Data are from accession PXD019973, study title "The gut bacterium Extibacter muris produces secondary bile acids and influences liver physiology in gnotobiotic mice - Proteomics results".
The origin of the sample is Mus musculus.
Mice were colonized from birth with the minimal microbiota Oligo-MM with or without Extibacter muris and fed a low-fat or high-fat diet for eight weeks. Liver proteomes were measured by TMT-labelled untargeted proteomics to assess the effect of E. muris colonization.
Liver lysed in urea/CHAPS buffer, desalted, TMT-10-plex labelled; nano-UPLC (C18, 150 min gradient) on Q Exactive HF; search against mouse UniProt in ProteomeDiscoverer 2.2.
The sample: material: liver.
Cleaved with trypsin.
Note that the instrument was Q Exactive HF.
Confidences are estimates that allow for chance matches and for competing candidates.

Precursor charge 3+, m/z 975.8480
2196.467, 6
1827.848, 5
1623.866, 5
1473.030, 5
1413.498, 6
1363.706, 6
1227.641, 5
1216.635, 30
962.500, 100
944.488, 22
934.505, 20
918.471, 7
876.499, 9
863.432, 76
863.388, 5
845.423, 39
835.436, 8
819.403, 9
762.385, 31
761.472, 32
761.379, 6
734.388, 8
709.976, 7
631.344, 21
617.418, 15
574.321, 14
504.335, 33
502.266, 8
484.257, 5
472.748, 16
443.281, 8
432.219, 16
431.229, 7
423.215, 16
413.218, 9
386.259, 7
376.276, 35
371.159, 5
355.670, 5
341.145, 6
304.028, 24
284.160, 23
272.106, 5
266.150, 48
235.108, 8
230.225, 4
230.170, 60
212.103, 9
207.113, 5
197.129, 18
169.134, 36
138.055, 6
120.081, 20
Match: (tmt)-GVGMGMTVPVSFAVFPNEDGSLQK(tmt)
Posterior probability: 0.99
Other possibilities: none in contention
PTMs: a TMT 6/10/11-plex tag on the N-terminus and a TMT 6/10/11-plex tag on K24
Molecular formula: C125[13C]8H211N29[15N]2O38S2
Theoretical neutral mass: 2924.5182 Da
Mass error: +1.4 ppm
Intensity explained: 82%
Cleavages seen: 14 of 23
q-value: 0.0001
Taxon: Mus musculus
Order taken from the database: G1-V2, P9-V14, P16-E18, G20-S21
Ions assigned: F immonium = 120.081, int VP-CO = 169.134, int VP = 197.129, int SF-CO = 207.113, int PN = 212.103, tag ion = 230.170, int SF = 235.108, int PVS-H2O = 266.150, int PVS = 284.160, int PNE = 341.145, y1 = 376.276, b2 = 386.259, int PVSF = 431.229, b3 = 443.281, int PVSFA = 502.266, y2 = 504.335, b4 = 574.321, y3 = 617.418, b5 = 631.344, a6 = 734.388, y5 = 761.472, b6 = 762.385, a7 = 835.436, b7-H2O = 845.423, b7 = 863.432, y6 = 876.499, a8 = 934.505, b8-H2O = 944.488, b8 = 962.500, y9 = 1216.635, b11-H2O = 1227.641, y10 = 1363.706